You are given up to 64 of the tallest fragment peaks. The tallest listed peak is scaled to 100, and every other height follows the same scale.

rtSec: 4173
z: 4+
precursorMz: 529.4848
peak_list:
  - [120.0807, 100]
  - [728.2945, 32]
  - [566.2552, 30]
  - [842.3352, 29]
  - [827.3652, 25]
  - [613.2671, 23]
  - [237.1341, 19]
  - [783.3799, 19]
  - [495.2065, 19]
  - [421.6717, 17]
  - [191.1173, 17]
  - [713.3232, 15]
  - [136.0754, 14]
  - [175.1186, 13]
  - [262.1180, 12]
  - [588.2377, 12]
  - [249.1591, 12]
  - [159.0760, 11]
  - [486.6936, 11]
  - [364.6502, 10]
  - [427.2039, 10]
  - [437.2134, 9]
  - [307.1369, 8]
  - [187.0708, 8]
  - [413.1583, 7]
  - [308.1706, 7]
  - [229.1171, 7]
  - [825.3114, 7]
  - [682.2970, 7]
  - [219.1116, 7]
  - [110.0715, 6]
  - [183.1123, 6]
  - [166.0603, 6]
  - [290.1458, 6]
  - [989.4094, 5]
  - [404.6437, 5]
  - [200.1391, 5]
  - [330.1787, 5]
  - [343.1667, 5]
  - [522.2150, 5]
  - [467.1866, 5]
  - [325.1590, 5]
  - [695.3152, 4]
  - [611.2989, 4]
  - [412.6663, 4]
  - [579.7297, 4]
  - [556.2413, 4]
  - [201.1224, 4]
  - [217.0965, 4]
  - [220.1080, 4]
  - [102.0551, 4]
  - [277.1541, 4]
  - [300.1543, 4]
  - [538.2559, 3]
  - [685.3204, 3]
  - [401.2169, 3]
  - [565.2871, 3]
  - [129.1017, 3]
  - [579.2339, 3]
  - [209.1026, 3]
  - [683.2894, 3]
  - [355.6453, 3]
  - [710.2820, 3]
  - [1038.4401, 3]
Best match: VHAEEFNLDAFNN[Deamidated]GEHDR
Match confidence: 99%
Calculated monoisotopic mass: 2113.9090 Da; Precursor mass error: +0.5 ppm; Intensity explained: 79%
Annotated peaks: 102.0551 (imm E); 110.0715 (imm H); 120.0807 (imm F); 159.0760 (internal-DA-CO); 175.1186 (y1); 187.0708 (internal-DA); 201.1224 (internal-LD-CO); 209.1026 (internal-HA); 219.1116 (b4++); 229.1171 (internal-LD); 237.1341 (b2); 262.1180 (internal-FN); 290.1458 (y2); 300.1543 (internal-LDA); 307.1369 (y5++); 308.1706 (b3); 355.6453 (y6-H2O++); 364.6502 (y6++); 412.6663 (y7-H2O++); 413.1583 (y7-NH3++); 421.6717 (y7++); 427.2039 (y3); 437.2134 (b4); 467.1866 (internal-HAEE); 486.6936 (y8-NH3++); 495.2065 (y8++); 522.2150 (y9-NH3++); 556.2413 (y4); 566.2552 (b5); 579.2339 (y10-H2O++); 579.7297 (y10-NH3++); 588.2377 (y10++); 613.2671 (y5); 695.3152 (b6-H2O); 710.2820 (y6-H2O); 713.3232 (b6); 728.2945 (y6); 825.3114 (y7-NH3); 827.3652 (b7); 842.3352 (y7); 989.4094 (y8); 1038.4401 (b9-NH3)

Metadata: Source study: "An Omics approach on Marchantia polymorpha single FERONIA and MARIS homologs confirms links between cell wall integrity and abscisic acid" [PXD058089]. The sample material stems from Marchantia polymorpha. Sample details: run type: fraction series; material: thallus with rhizoids; pooled conditions: Tak-1, Tak-2, Mpfer-1, Mpmri-1; extract: strong cation exchange fractionation; fraction: SCX fraction 8. Digestion of the proteins employed trypsin. MS/MS on Q Exactive Plus, fragmentation by HCD.